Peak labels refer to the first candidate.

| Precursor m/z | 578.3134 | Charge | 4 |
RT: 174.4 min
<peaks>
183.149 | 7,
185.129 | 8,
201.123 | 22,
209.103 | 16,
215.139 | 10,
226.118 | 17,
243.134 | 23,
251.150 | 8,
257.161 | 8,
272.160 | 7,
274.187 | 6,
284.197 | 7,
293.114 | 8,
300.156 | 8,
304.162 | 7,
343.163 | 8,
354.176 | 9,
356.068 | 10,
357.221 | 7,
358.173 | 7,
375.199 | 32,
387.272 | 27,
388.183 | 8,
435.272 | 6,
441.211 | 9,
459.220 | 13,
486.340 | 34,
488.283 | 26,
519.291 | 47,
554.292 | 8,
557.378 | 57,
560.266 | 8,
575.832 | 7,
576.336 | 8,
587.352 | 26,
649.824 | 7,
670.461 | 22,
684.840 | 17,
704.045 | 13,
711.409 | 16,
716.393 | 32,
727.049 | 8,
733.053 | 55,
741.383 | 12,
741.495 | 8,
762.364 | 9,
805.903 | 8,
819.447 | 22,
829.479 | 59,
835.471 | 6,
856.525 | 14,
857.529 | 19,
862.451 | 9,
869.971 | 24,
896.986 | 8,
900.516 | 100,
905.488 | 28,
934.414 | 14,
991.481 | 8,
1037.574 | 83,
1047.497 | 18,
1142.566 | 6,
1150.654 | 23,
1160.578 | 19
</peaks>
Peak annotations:
m/z 304.162: y2
m/z 375.199: y3
m/z 488.283: y4
m/z 587.352: y5
m/z 716.393: y6
m/z 829.479: y7
m/z 900.516: y8
m/z 1037.574: y9
m/z 519.291: y9(2+)
m/z 1150.654: y10
m/z 575.832: y10(2+)
m/z 711.409: y13(2+)
m/z 819.447: y15(2+)
m/z 869.971: y16(2+)
m/z 905.488: y17(2+)
m/z 704.045: y20(3+)
m/z 733.053: y21(3+)
m/z 201.123: b2
m/z 1047.497: b11
m/z 1160.578: b12
m/z 741.383: b15(2+)
m/z 862.451: b17(2+)
m/z 358.173: y3-NH3
m/z 554.292: b6-H2O
m/z 1142.566: b12-H2O
m/z 185.129: internal AL
m/z 209.103: internal HA
m/z 215.139: internal LE-CO
m/z 243.134: internal LE
m/z 251.150: internal LH
m/z 272.160: internal SAL
m/z 284.197: internal VIA
m/z 388.183: internal SGDK
m/z 435.272: internal ALLH
m/z 576.336: y10(2+) 13C
Putative peptide: ISGDKATSESALLHALEVIAER [99%]
Calculated monoisotopic mass: 2309.2227 Da
Error: +0.8 ppm
Share of listed intensity explained: 68%
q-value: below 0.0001
Protein match: Acylneuraminate cytidylyltransferase (neuA, Q8KDA1)
Protein positions: 73-94
Protein's organism: Chlorobaculum tepidum
Precursor neutral mass: 2309.224 Da
Residues whose order the peaks leave open: G3-K5, S8-E9, S10-A11, E21-R22

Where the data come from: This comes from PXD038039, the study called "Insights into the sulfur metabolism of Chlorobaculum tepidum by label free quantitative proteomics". This one is from Chlorobaculum tepidum TLS. Experimental condition: material: whole cell lysate; time: 40 hours post incubation. Cleaved with trypsin. The experiment used HCD for fragmentation.